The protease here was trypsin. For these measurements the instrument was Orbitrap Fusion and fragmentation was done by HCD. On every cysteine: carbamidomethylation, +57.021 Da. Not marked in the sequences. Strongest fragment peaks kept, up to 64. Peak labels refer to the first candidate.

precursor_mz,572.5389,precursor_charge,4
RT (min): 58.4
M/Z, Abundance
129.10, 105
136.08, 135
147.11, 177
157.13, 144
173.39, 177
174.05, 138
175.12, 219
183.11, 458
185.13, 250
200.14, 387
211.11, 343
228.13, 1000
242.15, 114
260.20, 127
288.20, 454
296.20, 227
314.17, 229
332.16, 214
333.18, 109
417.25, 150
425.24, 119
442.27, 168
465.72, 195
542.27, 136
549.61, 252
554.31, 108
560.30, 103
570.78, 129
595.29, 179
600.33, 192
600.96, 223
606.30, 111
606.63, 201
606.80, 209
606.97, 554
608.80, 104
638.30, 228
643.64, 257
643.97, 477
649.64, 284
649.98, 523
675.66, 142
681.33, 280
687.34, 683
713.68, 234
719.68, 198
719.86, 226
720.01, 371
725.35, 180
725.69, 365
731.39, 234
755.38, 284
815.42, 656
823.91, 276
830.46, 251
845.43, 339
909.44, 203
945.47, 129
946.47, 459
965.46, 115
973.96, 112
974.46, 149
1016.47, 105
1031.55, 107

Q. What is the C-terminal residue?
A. Arginine, i.e. R.

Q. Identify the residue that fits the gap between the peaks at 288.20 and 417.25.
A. Spacing 129.05 -> glutamate (E), residue mass 129.04.

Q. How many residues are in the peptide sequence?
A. 20 residues long.

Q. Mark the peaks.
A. 175.12 = y1 +R, 288.20 = y2 +I, 417.25 = y3 +E, 554.31 = y4 +H, 845.43 = y6 +YQ, 946.47 = y7 +T, 542.27 = y8(2+) +H, 570.78 = y9(2+) +G, 606.30 = y10(2+) +A, 719.86 = y12(2+) +NL, 755.38 = y13(2+) +A, 823.91 = y14(2+) +H, 549.61 = y14(3+), 909.44 = y16(2+) +GN, 606.63 = y16(3+), 973.96 = y17(2+) +E, 649.64 = y17(3+), 687.34 = y18(3+) +L, 725.35 = y19(3+) +N, 228.13 = b2 +LN, 333.18 = y5-17(2+), 965.46 = y17-17(2+), 211.11 = b2-17, 200.14 = a2, 157.13 = int LA-28, 185.13 = int LA, 242.15 = int LAG, 136.08 = Y immonium, 649.98 = y17(3+)+i, 725.69 = y19(3+)+i, 974.46 = y17(2+)+i

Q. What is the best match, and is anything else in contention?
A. LNLEGNHANLAGHTYQHEIR (99%)